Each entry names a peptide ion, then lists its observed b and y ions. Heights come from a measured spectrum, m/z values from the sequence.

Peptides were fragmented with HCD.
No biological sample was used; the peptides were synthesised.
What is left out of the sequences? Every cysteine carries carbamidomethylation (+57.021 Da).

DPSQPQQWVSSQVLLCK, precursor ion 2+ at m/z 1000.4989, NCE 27
147.113 59 y1
213.087 208 b2
300.119 185 b3
307.143 509 y2
420.228 352 y3
428.178 701 b4
525.230 43 b5
533.312 288 y4
632.380 118 y5
653.289 94 b6
674.358 14 y11^2
760.439 62 y6
781.348 166 b7
786.914 926 y13^2
847.471 137 y7
850.943 81 y14^2
894.459 20 y15^2
934.503 527 y8
942.985 81 y16^2
967.427 128 b8
1033.571 359 y9
1066.495 166 b9
1219.650 379 y10
1347.709 196 y11
1368.618 20 b12
1467.686 44 b13
1475.767 45 y12
1572.820 999 y13
1580.770 34 b14
1693.854 34 b15
1700.879 8 y14
1787.911 17 y15

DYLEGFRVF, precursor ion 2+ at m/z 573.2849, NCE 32
166.086 71 y1
265.155 28 y2
279.098 724 b2
392.182 107 b3
421.256 67 y3
434.240 14 y7^2
521.224 11 b4
568.324 92 y4
625.346 952 y5
754.388 999 y6
867.472 592 y7
881.415 41 b7
980.484 13 b8

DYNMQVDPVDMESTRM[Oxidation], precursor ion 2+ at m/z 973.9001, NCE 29
166.053 136 y1
279.098 211 b2
393.140 956 b3
510.234 192 y4
524.181 276 b4
652.240 105 b5
751.308 172 b6
770.317 202 y6
885.344 179 y7
1081.465 999 y9
1196.492 692 y10
1295.561 246 y11
1423.619 135 y12

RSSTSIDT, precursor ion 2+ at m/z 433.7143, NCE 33
120.066 610 y1
235.092 256 y2
244.140 41 b2
432.220 95 b4
519.252 999 b5
632.336 294 b6
747.363 355 b7

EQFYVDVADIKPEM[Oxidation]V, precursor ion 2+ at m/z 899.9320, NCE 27
258.108 704 b2
265.122 72 y2
405.177 515 b3
491.217 844 y4
568.240 241 b4
619.312 639 y5
667.309 168 b5
732.396 488 y6
782.336 107 b6
847.423 412 y7
881.404 166 b7
918.460 828 y8
1017.529 251 y9
1067.468 83 b9
1132.555 999 y10
1231.624 656 y11
1394.687 269 y12
1541.756 167 y13

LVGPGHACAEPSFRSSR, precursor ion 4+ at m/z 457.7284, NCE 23
175.119 1 y1
213.160 61 b2
270.181 5 b3
418.722 45 y7^2
423.200 1 y11^3
432.213 2 b9^2
468.886 17 y12^3
483.244 2 y8^2
487.893 7 y13^3
518.762 6 y9^2
520.244 57 y14^3
539.251 999 y15^3
572.274 174 y16^3
598.777 16 y10^2
634.296 31 y11^2
702.826 4 y12^2
731.336 10 y13^2
779.863 1 y14^2
808.373 1 y15^2